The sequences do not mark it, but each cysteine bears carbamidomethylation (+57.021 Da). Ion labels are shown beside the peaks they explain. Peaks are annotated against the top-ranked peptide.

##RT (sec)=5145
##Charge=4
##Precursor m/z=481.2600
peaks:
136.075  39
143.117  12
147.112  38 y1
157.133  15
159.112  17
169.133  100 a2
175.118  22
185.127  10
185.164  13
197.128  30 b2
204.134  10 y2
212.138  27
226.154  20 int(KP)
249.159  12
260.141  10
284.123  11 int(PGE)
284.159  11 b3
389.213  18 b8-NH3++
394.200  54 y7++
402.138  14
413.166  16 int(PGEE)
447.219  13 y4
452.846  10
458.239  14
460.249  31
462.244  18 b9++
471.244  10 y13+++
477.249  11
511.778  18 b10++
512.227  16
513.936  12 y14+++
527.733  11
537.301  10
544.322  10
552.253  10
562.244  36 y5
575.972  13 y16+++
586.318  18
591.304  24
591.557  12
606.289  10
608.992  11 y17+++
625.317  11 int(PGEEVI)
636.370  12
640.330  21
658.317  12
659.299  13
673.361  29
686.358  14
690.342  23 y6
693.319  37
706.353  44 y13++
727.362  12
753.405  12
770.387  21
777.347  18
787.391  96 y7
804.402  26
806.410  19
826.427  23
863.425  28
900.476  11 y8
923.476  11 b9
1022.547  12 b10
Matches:
1. PVSVKPGEEVIPKDENGK	99%
Formula: C84H140N22O29; Calculated monoisotopic mass: 1921.0157 Da; Precursor error: -2.5 ppm; Explained intensity: 49%; Bond coverage: 13 of 17; Measured neutral mass: 1921.011 Da

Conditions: Sample source (organism): Homo sapiens. The sample: material: glioblastoma cell line cells. The spectra were recorded with HCD fragmentation.